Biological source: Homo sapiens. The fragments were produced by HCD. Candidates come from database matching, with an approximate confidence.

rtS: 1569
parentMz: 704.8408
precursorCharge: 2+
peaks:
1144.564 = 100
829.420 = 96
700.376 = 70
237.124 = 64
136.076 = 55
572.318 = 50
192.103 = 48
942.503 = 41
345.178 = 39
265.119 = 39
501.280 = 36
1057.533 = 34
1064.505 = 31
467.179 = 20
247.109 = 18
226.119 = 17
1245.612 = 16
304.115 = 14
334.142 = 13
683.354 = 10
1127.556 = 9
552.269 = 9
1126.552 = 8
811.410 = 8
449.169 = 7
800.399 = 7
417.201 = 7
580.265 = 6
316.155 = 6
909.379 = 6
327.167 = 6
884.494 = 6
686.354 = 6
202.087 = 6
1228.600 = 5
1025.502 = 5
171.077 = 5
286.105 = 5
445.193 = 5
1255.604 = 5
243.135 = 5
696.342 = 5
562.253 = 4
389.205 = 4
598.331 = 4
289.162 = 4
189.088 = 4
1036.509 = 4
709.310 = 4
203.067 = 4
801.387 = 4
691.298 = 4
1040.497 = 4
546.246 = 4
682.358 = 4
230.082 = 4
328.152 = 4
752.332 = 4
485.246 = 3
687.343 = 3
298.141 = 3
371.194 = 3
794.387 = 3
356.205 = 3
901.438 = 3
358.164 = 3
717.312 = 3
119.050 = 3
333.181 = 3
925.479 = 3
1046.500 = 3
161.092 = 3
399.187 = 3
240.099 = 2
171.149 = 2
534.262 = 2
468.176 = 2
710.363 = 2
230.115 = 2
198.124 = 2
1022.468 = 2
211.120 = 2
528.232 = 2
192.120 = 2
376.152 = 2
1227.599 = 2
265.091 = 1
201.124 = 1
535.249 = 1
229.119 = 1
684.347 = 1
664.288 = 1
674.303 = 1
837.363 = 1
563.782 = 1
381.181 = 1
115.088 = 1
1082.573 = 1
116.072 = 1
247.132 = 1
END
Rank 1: YTSDLEQARPQT
Confidence: 99%
Theoretical neutral mass: 1407.6630 Da
Precursor error: +2.9 ppm
Share of listed intensity explained: 82%
Precursor neutral mass: 1407.667 Da
Residues whose order the peaks leave open: P10-T12
Peak labels:
345.178 → y3
501.280 → y4
572.318 → y5
700.376 → y6
829.420 → y7
942.503 → y8
1057.533 → y9
1144.564 → y10
1245.612 → y11
265.119 → b2
467.179 → b4
580.265 → b5
709.310 → b6
837.363 → b7
1064.505 → b9
230.115 → y2-H2O
327.167 → y3-H2O
328.152 → y3-NH3
683.354 → y6-NH3
811.410 → y7-H2O
925.479 → y8-NH3
1040.497 → y9-NH3
1126.552 → y10-H2O
563.782 → y10-H2O++
1227.599 → y11-H2O
247.109 → b2-H2O
334.142 → b3-H2O
449.169 → b4-H2O
562.253 → b5-H2O
691.298 → b6-H2O
1046.500 → b9-H2O
237.124 → a2
552.269 → a5
1036.509 → a9
161.092 → internal-TS-CO
171.077 → internal-TS-H2O
189.088 → internal-TS
198.124 → internal-PQ-CO
201.124 → internal-DL-CO
203.067 → internal-SD
226.119 → internal-PQ
229.119 → internal-DL
243.135 → internal-LE
286.105 → internal-TSD-H2O
304.115 → internal-TSD
356.205 → internal-QAR
358.164 → internal-DLE
371.194 → internal-LEQ
417.201 → internal-TSDL
445.193 → internal-SDLE
485.246 → internal-EQAR
136.076 → Imm-Y
1127.556 → y10-H2O M+1